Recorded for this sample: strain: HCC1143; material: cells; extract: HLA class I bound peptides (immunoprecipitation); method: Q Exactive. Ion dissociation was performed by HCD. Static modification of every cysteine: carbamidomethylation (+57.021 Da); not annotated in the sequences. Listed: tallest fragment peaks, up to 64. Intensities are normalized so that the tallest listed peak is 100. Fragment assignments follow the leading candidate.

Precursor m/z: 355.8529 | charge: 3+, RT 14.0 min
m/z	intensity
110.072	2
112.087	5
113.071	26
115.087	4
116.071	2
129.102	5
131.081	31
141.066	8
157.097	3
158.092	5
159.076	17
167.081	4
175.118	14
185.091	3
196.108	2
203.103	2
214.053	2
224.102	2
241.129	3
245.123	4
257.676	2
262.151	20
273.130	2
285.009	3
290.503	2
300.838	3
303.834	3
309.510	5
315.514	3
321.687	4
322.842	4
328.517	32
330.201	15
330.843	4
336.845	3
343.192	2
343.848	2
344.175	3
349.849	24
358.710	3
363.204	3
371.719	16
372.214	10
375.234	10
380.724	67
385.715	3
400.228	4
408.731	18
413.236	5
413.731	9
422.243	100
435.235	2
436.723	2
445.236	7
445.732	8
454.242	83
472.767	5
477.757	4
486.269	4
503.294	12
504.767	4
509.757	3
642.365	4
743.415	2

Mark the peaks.
112.09 imm. R-NH3; 131.08 a2; 141.07 b2-H2O; 158.09 y1-NH3; 159.08 b2; 175.12 y1; 245.12 y2-NH3; 262.15 y2; 273.13 b5-H2O²⁺; 321.69 y5-NH3²⁺; 330.20 y5²⁺; 336.85 y8³⁺; 349.85 precursor-H2O³⁺; 371.72 y6-H2O²⁺; 372.21 y6-NH3²⁺; 375.23 y3; 380.72 y6²⁺; 422.24 y7-CH4SO²⁺; 445.24 y7-H2O²⁺; 445.73 y7-NH3²⁺; 454.24 y7²⁺; 472.77 y8-CH4SO²⁺; 486.27 y4-NH3; 503.29 y4; 504.77 y8²⁺; 642.37 y5-NH3; 743.42 y6-NH3

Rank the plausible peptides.
GTM[Oxidation]TRQISR
Match confidence: confident, 99%